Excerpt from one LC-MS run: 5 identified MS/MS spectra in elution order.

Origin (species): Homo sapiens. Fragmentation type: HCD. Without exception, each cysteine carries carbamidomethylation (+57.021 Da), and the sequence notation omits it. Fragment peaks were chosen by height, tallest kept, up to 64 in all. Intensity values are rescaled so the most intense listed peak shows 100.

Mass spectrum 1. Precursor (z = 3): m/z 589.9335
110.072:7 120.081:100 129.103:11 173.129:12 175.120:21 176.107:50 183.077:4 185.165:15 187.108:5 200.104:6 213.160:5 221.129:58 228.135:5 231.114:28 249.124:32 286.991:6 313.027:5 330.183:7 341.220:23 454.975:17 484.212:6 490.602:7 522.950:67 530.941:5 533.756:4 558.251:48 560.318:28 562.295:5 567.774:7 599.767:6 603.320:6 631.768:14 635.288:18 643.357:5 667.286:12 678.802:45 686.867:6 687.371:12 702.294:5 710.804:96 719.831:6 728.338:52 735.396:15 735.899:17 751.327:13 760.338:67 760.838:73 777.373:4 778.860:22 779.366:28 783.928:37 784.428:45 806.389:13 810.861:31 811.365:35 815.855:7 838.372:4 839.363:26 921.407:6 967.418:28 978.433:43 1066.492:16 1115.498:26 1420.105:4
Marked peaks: 120.081 imm F, 710.804 y12++, 760.838 y13++ isotope, 760.338 y13++, 221.129 a2, 728.338 y13-CH4SO++, 558.251 y9++, 678.802 y12-CH4SO++, 978.433 y8, 811.365 y14++ isotope, 249.124 b2, 810.861 y14++, 560.318 y4, 231.114 b2-H2O, 779.366 y14-CH4SO++ isotope, 1115.498 y9, 778.860 y14-CH4SO++, 175.120 y1, 635.288 b6-H2O, 631.768 y10++, 751.327 y13-H2O++, 806.389 y6, 667.286 y11++, 330.183 b3-H2O, 110.072 imm H, 921.407 y7, 599.767 y10-CH4SO++, 187.108 VS internal, 702.294 y12-NH3++
Proposed peptide: FTVSAM[Oxidation]HGDMDQKER
Confidence in the match: confident, 99%
Precursor mass error: +4.0 ppm; Neutral mass: 1766.779 Da; Order not fixed by the main ion series: M10-D11, Q12-E14

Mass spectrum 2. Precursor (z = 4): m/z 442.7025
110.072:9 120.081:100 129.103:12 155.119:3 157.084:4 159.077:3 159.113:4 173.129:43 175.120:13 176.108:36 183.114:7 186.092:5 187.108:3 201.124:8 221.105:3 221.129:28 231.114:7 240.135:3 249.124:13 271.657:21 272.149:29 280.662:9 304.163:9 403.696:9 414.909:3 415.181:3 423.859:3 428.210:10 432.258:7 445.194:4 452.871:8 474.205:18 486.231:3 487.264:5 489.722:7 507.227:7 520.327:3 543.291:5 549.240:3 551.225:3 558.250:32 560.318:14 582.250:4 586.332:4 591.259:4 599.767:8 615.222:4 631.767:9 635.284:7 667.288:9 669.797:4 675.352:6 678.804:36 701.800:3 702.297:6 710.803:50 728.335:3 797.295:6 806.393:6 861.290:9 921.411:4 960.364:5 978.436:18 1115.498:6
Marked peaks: 120.081 imm F, 710.803 y12++, 173.129 TV-CO internal, 678.804 y12-CH4SO++, 558.250 y9++, 272.149 y4-NH3++, 221.129 a2, 271.657 y4-H2O++, 474.205 y12+++, 978.436 y8, 560.318 y4, 175.120 y1, 249.124 b2, 110.072 imm H, 403.696 y6++, 304.163 y2, 631.767 y10++, 280.662 y4++, 667.288 y11++, 599.767 y10-CH4SO++, 201.124 TV internal, 231.114 b2-H2O, 635.284 b6-H2O, 432.258 y3, 507.227 y13+++, 489.722 y8++, 183.114 TV-H2O internal, 806.393 y6, 702.297 y12-NH3++, 1115.498 y9, 543.291 y4-NH3, 921.411 y7, 159.113 VS-CO internal, 445.194 y11+++, 549.240 y9-H2O++, 701.800 y12-H2O++, 187.108 VS internal, 159.077 SA internal
Proposed peptide: FTVSAM[Oxidation]HGDMDQKER
Confidence in the match: confident, 99%
Precursor mass error: +5.2 ppm; Neutral mass: 1766.781 Da; Order not fixed by the main ion series: F1-T2, M10-D11

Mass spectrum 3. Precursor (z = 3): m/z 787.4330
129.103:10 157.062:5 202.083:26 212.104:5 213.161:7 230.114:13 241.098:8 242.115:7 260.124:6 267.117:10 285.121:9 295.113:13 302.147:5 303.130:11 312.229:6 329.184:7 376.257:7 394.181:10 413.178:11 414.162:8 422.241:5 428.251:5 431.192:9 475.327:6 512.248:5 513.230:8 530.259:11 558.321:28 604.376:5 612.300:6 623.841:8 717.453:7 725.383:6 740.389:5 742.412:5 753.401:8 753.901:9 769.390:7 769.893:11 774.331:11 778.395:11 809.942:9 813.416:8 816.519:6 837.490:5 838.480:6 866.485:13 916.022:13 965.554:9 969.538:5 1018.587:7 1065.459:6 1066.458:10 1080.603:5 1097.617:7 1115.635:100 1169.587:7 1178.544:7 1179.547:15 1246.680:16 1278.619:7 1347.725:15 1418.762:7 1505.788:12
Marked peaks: 1115.635 y10, 558.321 y10++, 202.083 b2, 1246.680 y11, 1347.725 y12, 916.022 y17++, 866.485 y16++, 230.114 TQ internal, 1505.788 y14, 303.130 b3, 530.259 b5, 413.178 b4-H2O, 129.103 y1-H2O, 965.554 y18++, 753.901 y14++ isotope, 809.942 y15++, 285.121 b3-H2O, 431.192 b4, 753.401 y14++, 513.230 b5-NH3, 623.841 y11++, 414.162 b4-NH3, 242.115 SAT-H2O internal, 329.184 TQV internal, 1418.762 y13, 1097.617 y10-H2O, 1018.587 y9, 717.453 y6, 213.161 VL internal, 376.257 y3, 816.519 y7, 725.383 b7-NH3, 312.229 VVL internal, 612.300 b6-NH3, 260.124 SAT internal, 475.327 y4, 512.248 b5-H2O, 212.104 TQ-H2O internal, 428.251 TQVV internal, 742.412 b7, 837.490 b8-H2O
Proposed peptide: SNTQVVLLSATMPSDVLEVTKK
Confidence in the match: confident, 99%
Precursor mass error: +4.4 ppm; Neutral mass: 2359.277 Da; Order not fixed by the main ion series: S1-N2, S14-D15, L17-E18, T20-K22

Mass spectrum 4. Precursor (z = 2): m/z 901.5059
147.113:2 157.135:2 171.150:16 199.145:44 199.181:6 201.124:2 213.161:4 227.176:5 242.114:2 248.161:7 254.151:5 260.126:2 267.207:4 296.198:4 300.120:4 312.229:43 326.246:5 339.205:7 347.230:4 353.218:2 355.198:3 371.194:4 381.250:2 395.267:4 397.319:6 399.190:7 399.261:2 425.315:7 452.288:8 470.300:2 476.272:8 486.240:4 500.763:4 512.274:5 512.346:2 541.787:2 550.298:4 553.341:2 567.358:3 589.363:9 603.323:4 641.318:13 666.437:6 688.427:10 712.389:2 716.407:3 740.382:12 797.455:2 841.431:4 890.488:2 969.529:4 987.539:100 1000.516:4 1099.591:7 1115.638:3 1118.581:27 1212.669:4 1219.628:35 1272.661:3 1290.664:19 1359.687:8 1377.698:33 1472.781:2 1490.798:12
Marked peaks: 987.539 y9, 199.145 b2, 312.229 b3, 1219.628 y11, 1377.698 y13, 1118.581 y10, 1290.664 y12, 171.150 a2, 641.318 PSDVLE internal, 688.427 y6, 589.363 y5, 1359.687 y13-H2O, 476.272 y4, 399.190 PSDV internal, 425.315 b4, 248.161 y2, 397.319 a4, 199.181 LL-CO internal, 227.176 LL internal, 326.246 VLL internal, 512.274 PSDVL internal, 347.230 y3, 300.120 PSD internal, 213.161 VL internal, 969.529 y9-H2O, 1272.661 y12-H2O, 147.113 y1, 890.488 y8, 242.114 SAT-H2O internal, 260.126 SAT internal, 201.124 LS internal, 797.455 b8-H2O, 512.346 b5, 1472.781 y14-H2O
Proposed peptide: VVLLSATMPSDVLEVTK
Confidence in the match: confident, 99%
Precursor mass error: +3.6 ppm; Neutral mass: 1800.997 Da; Order not fixed by the main ion series: S10-D11

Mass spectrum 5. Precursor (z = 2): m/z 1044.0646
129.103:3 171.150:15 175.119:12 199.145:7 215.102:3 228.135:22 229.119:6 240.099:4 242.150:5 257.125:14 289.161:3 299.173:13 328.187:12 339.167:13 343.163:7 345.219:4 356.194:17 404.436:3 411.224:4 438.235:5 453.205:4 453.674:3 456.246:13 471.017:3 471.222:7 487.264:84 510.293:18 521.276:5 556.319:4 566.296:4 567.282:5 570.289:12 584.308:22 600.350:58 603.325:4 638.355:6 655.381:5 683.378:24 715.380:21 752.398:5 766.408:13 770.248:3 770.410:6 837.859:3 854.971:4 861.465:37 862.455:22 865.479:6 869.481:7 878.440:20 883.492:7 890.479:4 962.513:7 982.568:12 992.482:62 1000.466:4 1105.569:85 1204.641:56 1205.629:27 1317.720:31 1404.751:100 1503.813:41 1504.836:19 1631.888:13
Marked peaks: 1404.751 y12, 1105.569 y9, 487.264 y4, 992.482 y8, 600.350 y5, 1204.641 y10, 1503.813 y13, 1317.720 y11, 683.378 b6, 584.308 b5, 228.135 VQ internal, 715.380 y6, 878.440 y7, 356.194 VQQ internal, 257.125 QQ internal, 456.246 b4, 1631.888 y14, 328.187 b3, 175.119 y1, 982.568 b9, 883.492 b8, 343.163 DVQ internal, 471.222 DVQQ internal, 229.119 b2, 865.479 b8-H2O, 770.410 b7, 438.235 b4-H2O, 567.282 b5-NH3, 655.381 a6, 566.296 b5-H2O, 289.161 y2, 215.102 DV internal
Proposed peptide: IDVQQVSLVINYDLPTNR
Confidence in the match: confident, 99%
Precursor mass error: +4.2 ppm; Neutral mass: 2086.115 Da; Order not fixed by the main ion series: I1-D2, P15-T16